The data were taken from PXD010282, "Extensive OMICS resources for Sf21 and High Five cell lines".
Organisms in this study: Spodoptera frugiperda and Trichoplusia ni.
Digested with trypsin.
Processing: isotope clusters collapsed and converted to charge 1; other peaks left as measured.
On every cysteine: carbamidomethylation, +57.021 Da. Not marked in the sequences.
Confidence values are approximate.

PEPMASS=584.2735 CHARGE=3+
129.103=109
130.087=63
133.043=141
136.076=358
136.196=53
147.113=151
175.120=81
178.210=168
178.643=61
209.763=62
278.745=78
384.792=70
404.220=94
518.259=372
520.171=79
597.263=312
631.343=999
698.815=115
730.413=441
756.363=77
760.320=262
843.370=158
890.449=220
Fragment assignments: 147.113 y_1; 404.220 y_4; 518.259 y_5; 631.343 y_6; 730.413 y_7; 890.449 y_8; 597.263 b_6; 760.320 b_7; 129.103 y_1-H2O; 130.087 y_1-NH3; 843.370 b_8-H2O; 133.043 imm. C(cam); 136.076 imm. Y
Sequence: TSGHDVYTCVINAGEK [high]
Calculated monoisotopic mass: 1749.7992 Da; Error: -0.3 ppm; Share of listed intensity explained: 81%; Bond coverage: 8 of 15; Source protein: Neural/ectodermal development factor IMP-L2-like (LOC113505698, A0A7E5WVW4); Position in protein: 123-138; Protein's organism: Trichoplusia ni; Observed mass: 1749.799 Da; Order not shown by the fragments: T1-V6, A13-E15